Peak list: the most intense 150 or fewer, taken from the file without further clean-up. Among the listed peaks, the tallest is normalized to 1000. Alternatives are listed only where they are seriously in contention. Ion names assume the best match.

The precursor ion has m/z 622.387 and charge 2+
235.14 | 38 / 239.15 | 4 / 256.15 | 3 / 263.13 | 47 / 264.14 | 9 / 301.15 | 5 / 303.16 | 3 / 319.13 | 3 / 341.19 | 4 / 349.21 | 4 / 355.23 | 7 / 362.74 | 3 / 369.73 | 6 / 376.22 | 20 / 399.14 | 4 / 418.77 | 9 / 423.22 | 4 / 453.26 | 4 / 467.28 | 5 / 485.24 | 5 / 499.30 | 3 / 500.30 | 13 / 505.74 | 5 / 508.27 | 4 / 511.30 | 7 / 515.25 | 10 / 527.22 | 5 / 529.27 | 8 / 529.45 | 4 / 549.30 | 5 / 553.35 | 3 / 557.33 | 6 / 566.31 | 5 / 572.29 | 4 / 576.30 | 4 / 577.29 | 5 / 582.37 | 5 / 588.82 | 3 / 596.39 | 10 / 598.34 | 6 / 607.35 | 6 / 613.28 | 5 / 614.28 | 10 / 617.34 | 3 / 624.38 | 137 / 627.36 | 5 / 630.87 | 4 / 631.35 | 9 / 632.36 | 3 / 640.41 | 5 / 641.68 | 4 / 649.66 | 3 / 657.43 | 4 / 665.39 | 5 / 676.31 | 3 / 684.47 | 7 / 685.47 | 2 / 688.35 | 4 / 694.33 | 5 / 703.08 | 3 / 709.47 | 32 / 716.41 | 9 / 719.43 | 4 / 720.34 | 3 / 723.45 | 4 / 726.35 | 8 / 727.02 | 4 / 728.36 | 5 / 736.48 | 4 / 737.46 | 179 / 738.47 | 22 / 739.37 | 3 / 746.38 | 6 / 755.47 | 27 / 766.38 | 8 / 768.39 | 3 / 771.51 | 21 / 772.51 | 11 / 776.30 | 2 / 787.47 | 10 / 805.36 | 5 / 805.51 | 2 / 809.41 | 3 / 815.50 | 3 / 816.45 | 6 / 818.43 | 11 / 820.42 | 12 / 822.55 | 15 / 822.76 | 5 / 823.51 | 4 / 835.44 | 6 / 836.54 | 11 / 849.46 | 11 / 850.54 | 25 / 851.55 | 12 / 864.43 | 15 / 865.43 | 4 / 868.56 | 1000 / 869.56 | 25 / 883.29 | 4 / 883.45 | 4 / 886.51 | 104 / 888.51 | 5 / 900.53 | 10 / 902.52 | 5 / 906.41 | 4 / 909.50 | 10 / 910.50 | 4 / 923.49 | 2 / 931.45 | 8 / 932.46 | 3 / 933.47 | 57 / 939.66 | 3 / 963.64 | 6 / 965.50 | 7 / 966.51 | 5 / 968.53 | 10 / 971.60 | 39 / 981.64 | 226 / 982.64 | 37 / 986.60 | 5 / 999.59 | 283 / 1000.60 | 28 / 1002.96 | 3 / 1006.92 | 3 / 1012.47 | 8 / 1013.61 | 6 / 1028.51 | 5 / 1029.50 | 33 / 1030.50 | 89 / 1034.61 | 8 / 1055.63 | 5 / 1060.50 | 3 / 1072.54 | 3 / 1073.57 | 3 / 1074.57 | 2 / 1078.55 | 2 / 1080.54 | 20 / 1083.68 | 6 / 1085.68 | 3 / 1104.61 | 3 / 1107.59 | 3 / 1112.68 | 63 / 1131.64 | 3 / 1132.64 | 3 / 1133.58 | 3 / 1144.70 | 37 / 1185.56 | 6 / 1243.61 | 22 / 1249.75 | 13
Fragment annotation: 684.47 -> y(6), 771.51 -> y(7), 868.56 -> y(8), 981.64 -> y(9), 1144.70 -> y(10), 376.22 -> b(3), 716.41 -> b(6), 886.51 -> b(8), 999.59 -> b(9), 500.30 -> b(9)(2+), 1112.68 -> b(10), 850.54 -> y(8)-18, 963.64 -> y(9)-18, 235.14 -> a(2), 971.60 -> a(9), 341.19 -> int(PSR), 511.30 -> int(PSRVA), 624.38 -> int(PSRVAL), 685.47 -> y(6) M+1, 772.51 -> y(7) M+1, 851.55 -> y(8)-18 M+1, 869.56 -> y(8) M+1, 982.64 -> y(9) M+1, 1000.60 -> b(9) M+1
Proposed sequence: VYIPSRVALIL
Reliability: 99%
Monoisotopic mass: 1242.7700 Da; Cleavages seen: 9 of 10; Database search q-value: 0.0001; Observed mass: 1242.759 Da; Stretches of unproven order: V7-A8

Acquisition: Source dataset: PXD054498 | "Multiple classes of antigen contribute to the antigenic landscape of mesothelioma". Taxonomy: Homo sapiens. Recorded for this sample: material: pleural effusion cells; clinical group: epithelioid malignant pleural mesothelioma; extract: HLA class I peptides (W6/32 immunoprecipitation). Measurement was carried out with no protease digestion. The mass spectrometer was Bruker Daltonics timsTOF series.